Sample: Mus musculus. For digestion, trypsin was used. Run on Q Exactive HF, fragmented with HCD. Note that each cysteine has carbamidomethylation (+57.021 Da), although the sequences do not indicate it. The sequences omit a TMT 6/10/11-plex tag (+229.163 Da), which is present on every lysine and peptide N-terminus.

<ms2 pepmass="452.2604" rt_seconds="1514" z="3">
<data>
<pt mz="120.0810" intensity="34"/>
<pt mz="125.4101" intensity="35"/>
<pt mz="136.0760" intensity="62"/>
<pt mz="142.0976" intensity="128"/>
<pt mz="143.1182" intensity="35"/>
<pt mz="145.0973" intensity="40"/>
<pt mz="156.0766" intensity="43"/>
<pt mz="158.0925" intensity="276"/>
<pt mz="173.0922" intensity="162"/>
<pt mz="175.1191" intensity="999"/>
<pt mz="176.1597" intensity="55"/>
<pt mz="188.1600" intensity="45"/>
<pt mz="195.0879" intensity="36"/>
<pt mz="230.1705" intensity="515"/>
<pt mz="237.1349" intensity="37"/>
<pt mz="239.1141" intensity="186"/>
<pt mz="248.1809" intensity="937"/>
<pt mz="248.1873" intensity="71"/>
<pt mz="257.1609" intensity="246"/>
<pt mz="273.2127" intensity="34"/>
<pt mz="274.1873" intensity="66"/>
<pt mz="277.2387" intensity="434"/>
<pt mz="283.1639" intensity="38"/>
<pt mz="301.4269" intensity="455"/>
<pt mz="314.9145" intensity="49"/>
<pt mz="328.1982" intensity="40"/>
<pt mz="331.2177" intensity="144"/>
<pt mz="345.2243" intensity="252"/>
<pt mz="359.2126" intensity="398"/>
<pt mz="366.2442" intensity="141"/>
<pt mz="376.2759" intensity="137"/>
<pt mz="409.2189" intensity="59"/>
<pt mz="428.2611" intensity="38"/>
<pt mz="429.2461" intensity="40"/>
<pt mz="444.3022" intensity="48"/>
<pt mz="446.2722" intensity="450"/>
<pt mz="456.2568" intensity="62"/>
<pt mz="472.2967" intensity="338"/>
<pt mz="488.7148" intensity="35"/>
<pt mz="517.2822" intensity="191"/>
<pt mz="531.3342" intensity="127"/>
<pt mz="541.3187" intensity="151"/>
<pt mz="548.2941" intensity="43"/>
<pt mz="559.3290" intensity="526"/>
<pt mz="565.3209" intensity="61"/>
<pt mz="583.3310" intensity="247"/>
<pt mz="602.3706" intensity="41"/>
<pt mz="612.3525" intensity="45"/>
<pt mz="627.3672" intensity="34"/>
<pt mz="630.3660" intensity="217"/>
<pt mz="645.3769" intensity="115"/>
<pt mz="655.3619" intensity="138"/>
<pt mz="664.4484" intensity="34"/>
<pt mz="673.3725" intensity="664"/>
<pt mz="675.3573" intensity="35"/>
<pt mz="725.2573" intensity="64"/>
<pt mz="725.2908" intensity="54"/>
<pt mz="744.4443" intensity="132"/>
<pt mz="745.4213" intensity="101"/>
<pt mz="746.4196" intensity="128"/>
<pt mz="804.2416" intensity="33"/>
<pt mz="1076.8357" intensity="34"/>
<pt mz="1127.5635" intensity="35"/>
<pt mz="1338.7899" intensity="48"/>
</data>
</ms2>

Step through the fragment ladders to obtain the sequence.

The precursor's neutral mass is 1353.759 Da, given m/z 452.2604 and charge 3+.

y series read C-terminus first; origin at water plus a proton (19.018):
y1 175.1191: +156.1013 = R
y2 274.1873: +99.0682 = V
y3 345.2243: +71.0370 = A
y4 446.2722: +101.0479 = T
y5 583.3310: +137.0588 = H
Last y -> MH+ (whole peptide): 771.44 = a gap (residues unknown)

b series, reading in from the N-terminus, initial value a proton (1.007):
b1 359.2126: +358.2053 = E with the terminal +229.16
b2 472.2967: +113.0841 = L/I
b3 559.3290: +87.0323 = S
b4 673.3725: +114.0435 = N

Across the two ladders, b 673.3725 to the complement of y 583.3310: 99.07 = V

Assigned peptide ELSNVHTAVR, theoretical mass 1353.757 Da. The mass differences alone cannot distinguish L from I.

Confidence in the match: almost certain
Assignments: 145.0973 (int TA-CO), 158.0925 (y1-NH3), 173.0922 (int TA), 175.1191 (y1), 230.1705 (tag ion), 237.1349 (int VH), 239.1141 (int HT), 257.1609 (y2-NH3), 274.1873 (y2), 283.1639 (y5-H2O^2), 328.1982 (y3-NH3), 331.2177 (a1), 345.2243 (y3), 359.2126 (b1), 409.2189 (int VHTA), 428.2611 (y4-H2O), 429.2461 (y4-NH3), 444.3022 (a2), 446.2722 (y4), 472.2967 (b2), 531.3342 (a3), 541.3187 (b3-H2O), 559.3290 (b3), 565.3209 (y5-H2O), 583.3310 (y5), 645.3769 (a4), 655.3619 (b4-H2O), 673.3725 (b4)